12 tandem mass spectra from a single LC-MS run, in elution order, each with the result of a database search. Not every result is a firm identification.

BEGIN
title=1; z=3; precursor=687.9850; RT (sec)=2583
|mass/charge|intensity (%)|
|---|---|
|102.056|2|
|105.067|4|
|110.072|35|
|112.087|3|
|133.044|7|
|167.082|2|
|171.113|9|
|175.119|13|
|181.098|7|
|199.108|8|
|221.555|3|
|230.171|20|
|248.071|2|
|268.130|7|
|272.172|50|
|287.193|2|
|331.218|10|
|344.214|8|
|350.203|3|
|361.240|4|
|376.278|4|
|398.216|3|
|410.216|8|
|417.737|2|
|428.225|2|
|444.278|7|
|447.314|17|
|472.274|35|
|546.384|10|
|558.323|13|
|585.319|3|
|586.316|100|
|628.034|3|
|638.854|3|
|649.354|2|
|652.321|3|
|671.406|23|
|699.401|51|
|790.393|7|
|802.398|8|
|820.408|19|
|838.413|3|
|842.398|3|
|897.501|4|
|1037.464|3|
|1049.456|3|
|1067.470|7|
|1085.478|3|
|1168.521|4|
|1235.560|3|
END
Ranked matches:
* (tmt)-GGQNLPTSC(cam)PASHSS(ph)PR	90%
* (tmt)-GGQNLPTSC(cam)PASHS(ph)SPR	5%
Positional isomers that this scan does not fully resolve.
Mods: a TMT 6/10/11-plex tag on the N-terminus, carbamidomethylation on C9 and phosphorylation on S15
Error: +1.4 ppm
Matched intensity: 78%
Protein's organism: Mus musculus
Measured neutral mass: 2060.933 Da
Order not shown by the fragments: P6-T7, S8-S15
Assigned peaks, assuming the first: b_4 586.316; b_5 699.401; y_2 272.172; b_3 472.274; immonium H 110.072; a_5 671.406; cleaved tag 230.171; y_8-98 820.408; y_1 175.119; a_4 558.323; internal PT-28 171.113; b_2 344.214; internal PT 199.108; a_3 444.278; immonium C(cam) 133.044; internal PT-18 181.098; y_10-98 1067.470; b_7 897.501; y_11-98 1168.521; y_6-98 652.321; immonium R-17 112.087; b_1 287.193; y_4-98 428.225; internal SC(cam) 248.071

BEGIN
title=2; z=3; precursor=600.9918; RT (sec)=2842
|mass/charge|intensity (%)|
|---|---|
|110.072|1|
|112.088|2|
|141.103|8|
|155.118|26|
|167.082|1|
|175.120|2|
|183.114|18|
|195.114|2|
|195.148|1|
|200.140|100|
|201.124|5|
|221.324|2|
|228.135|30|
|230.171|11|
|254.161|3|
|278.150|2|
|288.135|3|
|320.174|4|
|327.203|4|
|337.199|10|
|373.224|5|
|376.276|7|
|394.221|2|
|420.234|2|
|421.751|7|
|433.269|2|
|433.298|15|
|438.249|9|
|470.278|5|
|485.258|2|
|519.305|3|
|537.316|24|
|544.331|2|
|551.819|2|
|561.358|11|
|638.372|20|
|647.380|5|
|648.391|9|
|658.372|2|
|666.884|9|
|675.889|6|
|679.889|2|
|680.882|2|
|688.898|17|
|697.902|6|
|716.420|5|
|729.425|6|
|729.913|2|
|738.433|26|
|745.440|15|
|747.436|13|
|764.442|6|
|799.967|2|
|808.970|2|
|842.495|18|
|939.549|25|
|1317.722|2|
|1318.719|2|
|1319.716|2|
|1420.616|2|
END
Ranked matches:
* (ac)-AGPRPVVLS(ph)GPSGAGK(tmt)	90%
Mods: acetylation on the N-terminus, phosphorylation on S9 and a TMT 6/10/11-plex tag on K16
Error: +2.1 ppm
Matched intensity: 14%
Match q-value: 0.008
Protein's organism: Mus musculus
Measured neutral mass: 1799.954 Da
Order not shown by the fragments: A1-G10, G13-A14
Assigned peaks: y_6 745.440; y_2 433.298; cleaved tag 230.171; y_4 561.358; y_5 648.391; y_1 376.276; y_6^2 373.224; immonium R-17 112.088; y_4-17 544.331

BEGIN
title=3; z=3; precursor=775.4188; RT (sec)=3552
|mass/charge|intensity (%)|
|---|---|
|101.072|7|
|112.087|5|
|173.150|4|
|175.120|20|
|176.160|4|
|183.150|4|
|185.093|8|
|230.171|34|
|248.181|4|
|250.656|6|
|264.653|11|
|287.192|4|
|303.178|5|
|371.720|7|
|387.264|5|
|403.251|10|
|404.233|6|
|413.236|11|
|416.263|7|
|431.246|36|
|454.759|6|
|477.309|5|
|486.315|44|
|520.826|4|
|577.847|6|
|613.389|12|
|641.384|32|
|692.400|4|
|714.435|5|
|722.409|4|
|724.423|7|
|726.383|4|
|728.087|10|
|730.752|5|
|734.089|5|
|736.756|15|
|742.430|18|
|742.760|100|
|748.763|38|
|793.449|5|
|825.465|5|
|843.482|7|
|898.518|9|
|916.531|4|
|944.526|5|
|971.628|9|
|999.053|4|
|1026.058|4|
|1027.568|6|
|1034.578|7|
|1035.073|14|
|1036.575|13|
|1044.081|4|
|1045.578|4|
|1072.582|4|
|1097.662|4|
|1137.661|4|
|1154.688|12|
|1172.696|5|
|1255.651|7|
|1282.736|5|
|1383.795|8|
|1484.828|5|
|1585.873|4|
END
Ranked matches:
* (tmt)-GGSPLTTTQGGS(ph)PTK(tmt)LQR	99%
Mods: a TMT 6/10/11-plex tag on the N-terminus, phosphorylation on S12 and a TMT 6/10/11-plex tag on K15
Error: +1.8 ppm
Matched intensity: 71%
Protein's organism: Mus musculus
Measured neutral mass: 2323.235 Da
Order not shown by the fragments: G2-S3, P4-L5, G10-S12, P13-T14
Assigned peaks: precursor-98^3 742.760; y_6^2 486.315; b_3 431.246; cleaved tag 230.171; b_5 641.384; y_1 175.120; b_6 742.430; a_5 613.389; y_9-98 1154.688; b_3-18 413.236; a_3 403.251; y_15-98^2 898.518; y_6 971.628; internal SP 185.093; y_11-98 1383.795; immonium Q 101.072; b_7 843.482; b_12-98 1255.651; y_3 416.263; b_6-18 724.423; y_9-98^2 577.847; a_6 714.435; y_13-98^2 793.449; b_7-18 825.465; y_10-98 1282.736; y_4^2 387.264; immonium R-17 112.087; y_6-18^2 477.309; y_2 303.178; b_8 944.526; y_12-98 1484.828; b_1 287.192; y_13-98 1585.873; b_9 1072.582; y_11-98^2 692.400; a_8 916.531; y_8-98 1097.662; y_7-98^2 520.826

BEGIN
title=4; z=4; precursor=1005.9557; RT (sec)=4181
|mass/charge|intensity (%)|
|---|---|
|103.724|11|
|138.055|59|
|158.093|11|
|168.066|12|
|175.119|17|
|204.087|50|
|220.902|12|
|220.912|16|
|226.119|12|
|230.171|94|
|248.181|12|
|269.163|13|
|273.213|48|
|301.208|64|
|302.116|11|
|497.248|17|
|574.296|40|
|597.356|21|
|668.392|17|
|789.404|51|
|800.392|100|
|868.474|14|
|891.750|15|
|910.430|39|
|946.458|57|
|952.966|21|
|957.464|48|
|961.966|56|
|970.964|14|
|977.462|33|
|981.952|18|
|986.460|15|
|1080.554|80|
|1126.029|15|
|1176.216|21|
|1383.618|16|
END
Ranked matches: no peptide assigned
Measured neutral mass: 4019.794 Da

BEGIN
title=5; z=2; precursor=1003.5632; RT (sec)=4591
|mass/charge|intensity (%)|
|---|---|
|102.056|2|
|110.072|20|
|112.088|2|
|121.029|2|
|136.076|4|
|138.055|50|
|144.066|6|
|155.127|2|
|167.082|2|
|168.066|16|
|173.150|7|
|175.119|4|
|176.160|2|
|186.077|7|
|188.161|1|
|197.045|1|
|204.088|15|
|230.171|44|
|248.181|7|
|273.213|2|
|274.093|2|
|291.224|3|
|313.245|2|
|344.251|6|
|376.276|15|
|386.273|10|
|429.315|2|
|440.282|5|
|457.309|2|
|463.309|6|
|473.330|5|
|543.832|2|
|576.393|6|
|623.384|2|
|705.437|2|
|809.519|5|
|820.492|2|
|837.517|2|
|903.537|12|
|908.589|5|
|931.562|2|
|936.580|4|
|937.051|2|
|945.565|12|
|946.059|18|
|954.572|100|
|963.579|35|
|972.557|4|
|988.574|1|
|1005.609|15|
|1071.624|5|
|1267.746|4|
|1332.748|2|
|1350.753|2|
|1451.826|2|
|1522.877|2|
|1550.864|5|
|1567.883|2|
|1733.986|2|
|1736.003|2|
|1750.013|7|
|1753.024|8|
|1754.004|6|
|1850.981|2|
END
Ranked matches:
* (tmt)-RAPSPVVS(ph)PTELSK(tmt)	99%
Mods: a TMT 6/10/11-plex tag on the N-terminus, phosphorylation on S8 and a TMT 6/10/11-plex tag on K14
Error: +5.2 ppm
Matched intensity: 49%
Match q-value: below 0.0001
Protein's organism: Mus musculus
Measured neutral mass: 2005.112 Da
Order not shown by the fragments: P3-V6, P9-T10
Assigned peaks: precursor-98^2 954.572; cleaved tag 230.171; y_1 376.276; b_8-98 1005.609; y_6 903.537; b_1 386.273; y_3 576.393; y_2 463.309; a_6 809.519; a_7 908.589; b_2-17 440.282; y_8-98 1071.624; b_7 936.580; y_7-98 972.557; y_10-98 1267.746; b_2 457.309; immonium R-17 112.088; b_4-18 623.384; a_2 429.315; b_6-17 820.492; y_13-98 1522.877; y_12-98 1451.826; y_4 705.437; b_6 837.517; immonium E 102.056; b_11-98 1332.748

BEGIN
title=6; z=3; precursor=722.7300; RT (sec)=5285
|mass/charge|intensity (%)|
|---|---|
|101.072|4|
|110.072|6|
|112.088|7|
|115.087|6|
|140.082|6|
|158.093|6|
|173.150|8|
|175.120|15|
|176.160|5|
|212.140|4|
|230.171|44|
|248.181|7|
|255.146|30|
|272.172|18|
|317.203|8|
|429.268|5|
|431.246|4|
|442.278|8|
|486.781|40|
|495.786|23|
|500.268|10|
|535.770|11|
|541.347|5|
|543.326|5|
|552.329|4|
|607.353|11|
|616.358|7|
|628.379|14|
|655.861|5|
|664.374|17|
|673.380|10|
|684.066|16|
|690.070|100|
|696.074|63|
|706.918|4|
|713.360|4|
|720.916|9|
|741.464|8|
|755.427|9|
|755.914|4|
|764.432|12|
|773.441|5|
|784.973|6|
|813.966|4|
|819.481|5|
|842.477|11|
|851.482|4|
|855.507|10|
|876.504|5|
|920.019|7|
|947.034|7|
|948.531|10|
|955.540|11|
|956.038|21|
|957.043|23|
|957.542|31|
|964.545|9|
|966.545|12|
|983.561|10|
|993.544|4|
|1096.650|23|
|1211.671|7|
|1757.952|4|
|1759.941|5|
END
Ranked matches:
* (tmt)-SNS(ph)K(tmt)DIQNLSVGLPR	99%
Mods: a TMT 6/10/11-plex tag on the N-terminus, phosphorylation on S3 and a TMT 6/10/11-plex tag on K4
Error: +3.2 ppm
Matched intensity: 60%
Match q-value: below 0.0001
Protein's organism: Mus musculus
Measured neutral mass: 2165.168 Da
Order not shown by the fragments: G12-L13
Assigned peaks: precursor-98^3 690.070; cleaved tag 230.171; b_5-98^2 486.781; y_2-17 255.146; y_10 1096.650; y_2 272.172; b_8-98^2 664.374; y_1 175.120; y_6 628.379; y_9-17 966.545; b_10-98^2 764.432; b_7-98^2 607.353; b_12-98^2 842.477; b_5^2 535.770; y_8 855.507; y_9 983.561; b_3-98 500.268; b_9-98^2 720.916; y_4 442.278; y_7 741.464; b_1 317.203; y_11 1211.671; immonium R-17 112.088; y_12^2 784.973; y_1-17 158.093; b_6-98^2 543.326; y_5 541.347; y_14-98^2 876.504; b_4-98^2 429.268; y_13-98^2 819.481; b_2 431.246; immonium Q 101.072; b_8^2 713.360; b_11-98^2 813.966

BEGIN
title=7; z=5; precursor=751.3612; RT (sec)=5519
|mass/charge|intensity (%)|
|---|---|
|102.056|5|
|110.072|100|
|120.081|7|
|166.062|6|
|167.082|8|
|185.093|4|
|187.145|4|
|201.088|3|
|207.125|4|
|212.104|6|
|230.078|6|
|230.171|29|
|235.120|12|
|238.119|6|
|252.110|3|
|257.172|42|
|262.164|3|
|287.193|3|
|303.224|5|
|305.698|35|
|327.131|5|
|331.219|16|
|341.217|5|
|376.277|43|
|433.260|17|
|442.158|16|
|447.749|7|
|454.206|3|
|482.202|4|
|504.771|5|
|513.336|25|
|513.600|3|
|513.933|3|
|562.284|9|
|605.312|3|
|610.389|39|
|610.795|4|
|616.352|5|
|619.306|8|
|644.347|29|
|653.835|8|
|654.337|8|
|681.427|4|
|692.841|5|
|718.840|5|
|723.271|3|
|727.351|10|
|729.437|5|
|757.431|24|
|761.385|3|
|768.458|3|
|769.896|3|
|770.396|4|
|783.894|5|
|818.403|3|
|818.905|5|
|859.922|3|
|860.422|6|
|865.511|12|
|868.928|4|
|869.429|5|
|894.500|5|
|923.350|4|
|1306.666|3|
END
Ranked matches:
* (tmt)-TPSELHNDNFS(ph)LSTIAEGSHPNDDPSAPHK(tmt)	95%
Mods: a TMT 6/10/11-plex tag on the N-terminus, phosphorylation on S11 and a TMT 6/10/11-plex tag on K30
Error: +4.7 ppm
Matched intensity: 87%
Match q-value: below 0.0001
Protein's organism: Mus musculus
Measured neutral mass: 3751.770 Da
Order not shown by the fragments: P2-E4, S11-H20, N22-D24
Assigned peaks: immonium H 110.072; y_1 376.277; y_2^2 257.172; y_3 610.389; y_3^2 305.698; cleaved tag 230.171; b_4 644.347; y_2 513.336; b_5 757.431; y_6^2 433.260; internal PNDD 442.158; b_1 331.219; y_6 865.511; internal HP 235.120; b_11-98^2 727.351; b_8^2 562.284; b_9^2 619.306; internal PS-18 167.082; y_10^2 M+1 654.337; y_10^2 653.835; b_6^2 447.749; immonium F 120.081; internal PN 212.104; internal ND 230.078; b_7^2 504.771; b_12-98^2 783.894; internal PND 327.131; a_4 616.352; a_1 303.224; b_10^2 692.841; a_5 729.437; immonium E 102.056; y_4^2 341.217; internal PS 185.093; b_9-17^2 610.795; y_4 681.427; internal HP-28 207.125; internal HN 252.110; y_10 1306.666; y_9^2 605.312; y_5 768.458; internal AE 201.088

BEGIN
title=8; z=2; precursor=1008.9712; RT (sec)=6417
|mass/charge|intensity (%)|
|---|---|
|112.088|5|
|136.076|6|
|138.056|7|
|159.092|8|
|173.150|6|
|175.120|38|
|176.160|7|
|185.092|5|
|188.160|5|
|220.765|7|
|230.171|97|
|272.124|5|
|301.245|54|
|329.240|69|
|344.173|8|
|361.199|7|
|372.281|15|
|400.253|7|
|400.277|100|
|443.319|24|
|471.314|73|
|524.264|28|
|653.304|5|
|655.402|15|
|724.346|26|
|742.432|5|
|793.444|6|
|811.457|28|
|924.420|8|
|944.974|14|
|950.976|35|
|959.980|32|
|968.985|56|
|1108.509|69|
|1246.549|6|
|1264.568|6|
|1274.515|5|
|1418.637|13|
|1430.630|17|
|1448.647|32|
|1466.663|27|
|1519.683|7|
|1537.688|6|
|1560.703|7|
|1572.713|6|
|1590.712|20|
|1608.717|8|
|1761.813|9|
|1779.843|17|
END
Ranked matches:
* (tmt)-VAAPSSS(ph)PSAEAEYWR	98%
Mods: a TMT 6/10/11-plex tag on the N-terminus and phosphorylation on S7
Error: +4.2 ppm
Matched intensity: 74%
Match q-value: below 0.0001
Protein's organism: Mus musculus
Measured neutral mass: 2015.928 Da
Order not shown by the fragments: P4-S5, P8-S9, A10-E11
Assigned peaks: b_2 400.277; cleaved tag 230.171; b_3 471.314; y_9 1108.509; b_1 329.240; a_1 301.245; y_1 175.120; precursor-98^2 959.980; y_13-98 1448.647; b_7-98 811.457; y_3 524.264; y_5 724.346; a_3 443.319; y_15-98 1590.712; a_2 372.281; b_5 655.402; y_2-17 344.173; immonium W 159.092; y_7 924.420; y_14-98 1519.683; y_2 361.199; immonium Y 136.076; y_11-98 1264.568; b_6 742.432; immonium R-17 112.088; y_4 653.304; internal PSS 272.124; internal PS 185.092

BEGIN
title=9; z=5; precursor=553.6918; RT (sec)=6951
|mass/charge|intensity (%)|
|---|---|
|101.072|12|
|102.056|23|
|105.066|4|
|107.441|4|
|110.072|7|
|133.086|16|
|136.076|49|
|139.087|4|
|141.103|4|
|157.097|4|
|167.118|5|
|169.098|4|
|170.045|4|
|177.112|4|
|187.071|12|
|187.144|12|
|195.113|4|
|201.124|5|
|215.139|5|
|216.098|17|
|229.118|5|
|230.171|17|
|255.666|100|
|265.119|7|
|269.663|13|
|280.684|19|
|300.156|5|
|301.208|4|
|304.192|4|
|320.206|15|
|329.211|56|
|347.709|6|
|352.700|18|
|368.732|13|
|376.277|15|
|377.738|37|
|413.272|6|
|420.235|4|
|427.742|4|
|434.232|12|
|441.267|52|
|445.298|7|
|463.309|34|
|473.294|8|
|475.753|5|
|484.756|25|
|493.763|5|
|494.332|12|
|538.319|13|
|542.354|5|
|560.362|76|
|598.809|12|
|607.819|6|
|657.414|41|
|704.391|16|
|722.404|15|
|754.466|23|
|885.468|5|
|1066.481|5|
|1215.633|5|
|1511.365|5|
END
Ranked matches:
* (tmt)-AAS(ph)PPSYTLDLGESQLAPPPSK(tmt)	90%
Mods: a TMT 6/10/11-plex tag on the N-terminus, phosphorylation on S3 and a TMT 6/10/11-plex tag on K22
Error: +3.2 ppm
Matched intensity: 67%
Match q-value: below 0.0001
Protein's organism: Mus musculus
Measured neutral mass: 2763.423 Da
Order not shown by the fragments: A2-A17
Assigned peaks: y_3 560.362; y_4^2 329.211; b_3-98 441.267; immonium Y 136.076; y_4 657.414; y_5^2 377.738; y_2 463.309; y_5 754.466; immonium E 102.056; y_3^2 280.684; internal SQ 216.098; cleaved tag 230.171; b_6-98 722.404; y_1 376.277; y_4-18^2 320.206; y_5-18^2 368.732; b_4-98 538.319; internal TL-28 187.144; immonium Q 101.072; internal GE 187.071; internal YT 265.119; y_2-18 445.298; b_8-18 1066.481; b_7-98 885.468; internal LD-28 201.124; internal LD 229.118; y_3-18 542.354; internal PP-28 167.118; internal LGE 300.156; internal TL 215.139; internal AP 169.098; internal PP 195.113; b_1 301.208; internal AP-28 141.103

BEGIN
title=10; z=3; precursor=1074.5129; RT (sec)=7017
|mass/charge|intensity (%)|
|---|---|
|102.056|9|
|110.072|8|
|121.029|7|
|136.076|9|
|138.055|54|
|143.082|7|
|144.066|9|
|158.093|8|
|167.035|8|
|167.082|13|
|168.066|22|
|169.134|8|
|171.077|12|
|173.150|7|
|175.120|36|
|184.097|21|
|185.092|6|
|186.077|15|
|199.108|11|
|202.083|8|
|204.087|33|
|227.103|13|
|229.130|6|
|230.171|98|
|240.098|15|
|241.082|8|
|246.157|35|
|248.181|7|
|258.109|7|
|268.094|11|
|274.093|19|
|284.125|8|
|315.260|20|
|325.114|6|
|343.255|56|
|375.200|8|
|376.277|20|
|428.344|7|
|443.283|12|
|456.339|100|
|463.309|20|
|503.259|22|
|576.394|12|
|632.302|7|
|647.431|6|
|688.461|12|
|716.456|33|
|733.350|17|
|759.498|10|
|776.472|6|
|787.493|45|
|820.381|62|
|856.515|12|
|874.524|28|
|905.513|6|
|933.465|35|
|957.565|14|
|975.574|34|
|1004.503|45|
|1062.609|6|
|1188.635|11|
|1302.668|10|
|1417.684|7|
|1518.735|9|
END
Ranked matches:
* (tmt)-ILPYASTSS(ph)EGSNSTDNIAALSTEQEAR	55%
* (tmt)-ILPYASTSSEGS(ph)NSTDNIAALSTEQEAR	20%
* (tmt)-ILPYASTSSEGSNS(ph)TDNIAALSTEQEAR	15%
* (tmt)-ILPYASTS(ph)SEGSNSTDNIAALSTEQEAR	5%
Positional isomers that this scan does not fully resolve.
Protein's organism: Mus musculus
Measured neutral mass: 3220.517 Da
Assigned peaks, assuming the first: b_2 456.339; cleaved tag 230.171; y_7 820.381; b_1 343.255; y_9 1004.503; b_5 787.493; y_1 175.120; y_2 246.157; y_8 933.465; b_7 975.574; b_4 716.456; b_6 874.524; y_4 503.259; a_1 315.260; y_6 733.350; internal EQ-18 240.098; b_7-18 957.565; b_6-18 856.515; a_4 688.461; y_11 1188.635; y_12 1302.668; a_5 759.498; immonium E 102.056; immonium Y 136.076; y_14 1518.735; y_1-17 158.093; internal SN 202.083; y_3 375.200; y_13 1417.684; internal EQ 258.109; a_2 428.344; y_5 632.302; internal AA 143.082; y_2-17 229.130; b_8 1062.609

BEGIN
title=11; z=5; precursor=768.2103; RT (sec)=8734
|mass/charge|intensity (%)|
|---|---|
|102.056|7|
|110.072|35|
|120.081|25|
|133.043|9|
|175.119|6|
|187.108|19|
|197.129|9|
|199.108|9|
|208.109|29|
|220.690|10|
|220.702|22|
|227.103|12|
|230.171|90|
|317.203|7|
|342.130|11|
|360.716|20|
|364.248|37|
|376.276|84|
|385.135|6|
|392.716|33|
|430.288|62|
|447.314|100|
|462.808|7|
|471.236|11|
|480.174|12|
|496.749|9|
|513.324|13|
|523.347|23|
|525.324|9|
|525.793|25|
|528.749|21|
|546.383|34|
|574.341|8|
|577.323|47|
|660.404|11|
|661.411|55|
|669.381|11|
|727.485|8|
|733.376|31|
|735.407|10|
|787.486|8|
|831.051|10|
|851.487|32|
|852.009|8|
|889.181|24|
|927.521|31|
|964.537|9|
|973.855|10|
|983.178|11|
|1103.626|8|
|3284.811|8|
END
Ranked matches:
* (tmt)-SLM(ox)SS(ph)PEDLTK(tmt)DFEELK(tmt)AEEIDVAK(tmt)	75%
* (tmt)-SLM(ox)S(ph)SPEDLTK(tmt)DFEELK(tmt)AEEIDVAK(tmt)	20%
Positional isomers that this scan does not fully resolve.
Protein's organism: Mus musculus
Measured neutral mass: 3836.015 Da
Assigned peaks, assuming the first: y_2 447.314; cleaved tag 230.171; y_1 376.276; b_2 430.288; y_4 661.411; b_3 577.323; y_3 546.383; y_16^3 851.487; b_5-98 733.376; y_18^3 927.521; immonium F 120.081; y_17^3 889.181; b_3-64 513.324; internal PE 227.103; internal PED 342.130; y_10^3 525.324; internal PE-28 199.108; y_11^2 852.009; y_8 1103.626; y_10^2 787.486; internal TK(tmt)D 574.341; immonium E 102.056; b_1 317.203

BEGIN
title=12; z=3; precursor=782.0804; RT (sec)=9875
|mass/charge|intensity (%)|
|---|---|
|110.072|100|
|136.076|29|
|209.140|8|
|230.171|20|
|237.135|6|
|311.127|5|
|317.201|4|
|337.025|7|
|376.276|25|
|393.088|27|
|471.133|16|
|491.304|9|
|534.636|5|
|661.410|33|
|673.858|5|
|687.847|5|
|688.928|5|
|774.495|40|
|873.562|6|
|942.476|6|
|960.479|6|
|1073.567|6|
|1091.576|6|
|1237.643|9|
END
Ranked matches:
* (tmt)-SLS(ph)TSGESLYHVLGLDK(tmt)	25%
* (tmt)-SLSTS(ph)GESLYHVLGLDK(tmt)	20%
* (tmt)-SLSTSGES(ph)LYHVLGLDK(tmt)	20%
* (tmt)-SLST(ph)SGESLYHVLGLDK(tmt)	15%
Positional isomers that this scan does not fully resolve.
Protein's organism: Mus musculus
Measured neutral mass: 2343.219 Da
Assigned peaks, assuming the first: immonium H 110.072; y_5 774.495; y_4 661.410; immonium Y 136.076; y_1 376.276; cleaved tag 230.171; y_2 491.304; internal HV-28 209.140; internal HV 237.135; b_9-98 1073.567; y_6 873.562; b_8-98 960.479; b_1 317.201

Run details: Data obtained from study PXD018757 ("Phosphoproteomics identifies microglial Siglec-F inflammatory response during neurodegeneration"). The specimen is from Mus musculus. The sample: method: TMT labelled, phosphopeptide enrichment, LC-MS/MS. Protein digestion was performed with trypsin. Precursors were fragmented using HCD.